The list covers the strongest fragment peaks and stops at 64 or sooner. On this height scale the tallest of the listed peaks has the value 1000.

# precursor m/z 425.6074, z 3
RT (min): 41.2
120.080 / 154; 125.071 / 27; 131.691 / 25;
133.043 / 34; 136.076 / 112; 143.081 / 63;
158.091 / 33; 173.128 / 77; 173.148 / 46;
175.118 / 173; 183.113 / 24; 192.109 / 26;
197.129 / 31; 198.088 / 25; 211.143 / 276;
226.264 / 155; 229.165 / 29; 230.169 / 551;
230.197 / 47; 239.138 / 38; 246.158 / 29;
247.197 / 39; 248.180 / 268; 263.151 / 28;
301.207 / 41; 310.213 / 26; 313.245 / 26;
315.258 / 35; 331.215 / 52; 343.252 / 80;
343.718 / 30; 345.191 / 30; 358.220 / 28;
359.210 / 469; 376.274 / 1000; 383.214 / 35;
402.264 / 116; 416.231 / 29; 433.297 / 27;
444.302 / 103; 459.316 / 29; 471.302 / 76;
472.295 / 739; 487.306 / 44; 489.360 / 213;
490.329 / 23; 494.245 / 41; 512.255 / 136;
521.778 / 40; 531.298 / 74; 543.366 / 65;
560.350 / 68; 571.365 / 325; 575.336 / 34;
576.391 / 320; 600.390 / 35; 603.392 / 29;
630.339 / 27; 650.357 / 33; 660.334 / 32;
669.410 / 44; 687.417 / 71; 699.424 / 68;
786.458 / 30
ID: [TMT6plex]-ELVQSLK[TMT6plex] (prob. 50%) or [TMT6plex]-EIVQSLK[TMT6plex] (prob. 50%)
Neutral mass: 1273.800 Da
Annotation for the first candidate:
376.274 → y1
489.360 → y2
576.391 → y3
402.264 → y5++
359.210 → b1
472.295 → b2
571.365 → b3
699.424 → b4
786.458 → b5
687.417 → y4-NH3
343.718 → y4-H2O++
331.215 → a1
444.302 → a2
543.366 → a3
230.169 → cleaved tag

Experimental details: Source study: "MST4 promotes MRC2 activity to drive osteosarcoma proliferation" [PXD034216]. Sample species: Homo sapiens. Conditions of this sample: strain: SaOS-2; material: osteosarcoma cells; tmt mix: MST4 overexpression and empty vector control, three replicates each. The proteins were cleaved with trypsin. Acquisition details: instrument Orbitrap Fusion, fragmentation HCD.